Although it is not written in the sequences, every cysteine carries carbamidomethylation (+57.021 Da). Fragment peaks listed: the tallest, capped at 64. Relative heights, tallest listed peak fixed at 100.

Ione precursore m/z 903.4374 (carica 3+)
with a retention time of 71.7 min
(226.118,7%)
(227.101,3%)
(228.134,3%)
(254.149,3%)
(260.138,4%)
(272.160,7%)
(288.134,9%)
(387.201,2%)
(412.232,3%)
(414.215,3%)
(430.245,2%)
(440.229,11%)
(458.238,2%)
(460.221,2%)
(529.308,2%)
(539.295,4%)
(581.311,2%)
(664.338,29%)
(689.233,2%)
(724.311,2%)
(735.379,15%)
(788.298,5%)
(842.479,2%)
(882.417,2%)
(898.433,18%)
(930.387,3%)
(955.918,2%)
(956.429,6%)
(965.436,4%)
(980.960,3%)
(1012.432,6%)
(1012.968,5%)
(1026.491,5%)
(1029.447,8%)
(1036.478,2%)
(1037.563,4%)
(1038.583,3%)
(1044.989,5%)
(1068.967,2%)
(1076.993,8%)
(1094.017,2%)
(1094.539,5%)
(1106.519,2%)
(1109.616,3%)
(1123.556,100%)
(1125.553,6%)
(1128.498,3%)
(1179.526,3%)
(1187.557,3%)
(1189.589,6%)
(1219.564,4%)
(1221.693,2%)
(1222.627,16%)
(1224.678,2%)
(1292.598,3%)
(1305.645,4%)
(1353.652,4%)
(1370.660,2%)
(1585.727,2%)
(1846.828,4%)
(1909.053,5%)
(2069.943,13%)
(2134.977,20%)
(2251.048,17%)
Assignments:
m/z 664.338: y6
m/z 735.379: y7
m/z 898.433: y8
m/z 1026.491: y9
m/z 1123.556: y10
m/z 1222.627: y11
m/z 1353.652: y12
m/z 955.918: y17++
m/z 2251.048: y20
m/z 272.160: b3
m/z 458.238: b4
m/z 1585.727: b14
m/z 1106.519: y10-NH3
m/z 2134.977: y19-NH3
m/z 254.149: b3-H2O
m/z 440.229: b4-H2O
m/z 539.295: b5-H2O
m/z 430.245: a4
m/z 226.118: int(PQ)
m/z 228.134: int(VQ)
m/z 260.138: int(TW-CO)
m/z 288.134: int(TW)
m/z 387.201: int(TWV)
m/z 414.215: int(WVQ)
Candidate peptides: {"GLTWVQIDM(+15.99)TGHMVPQYAPSAAYR": "probable, 85%", "another sequence or form": "unlikely, 15%"}
PTMs: oxidation on M9; Chemical formula: C121H182N32O35S2; Calculated monoisotopic mass: 2707.2887 Da; Error: +0.6 ppm; Intensity explained: 65%; Bond coverage: 10 of 23; Protein: Carboxypeptidase (SMACR_06613, A0A8S8ZLP6); Position in protein: 494-517; Organism: Sordaria macrospora

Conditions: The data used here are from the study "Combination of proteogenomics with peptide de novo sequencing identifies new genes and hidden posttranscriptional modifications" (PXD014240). This sample is of Sordaria macrospora origin. Proteolytic enzyme: trypsin.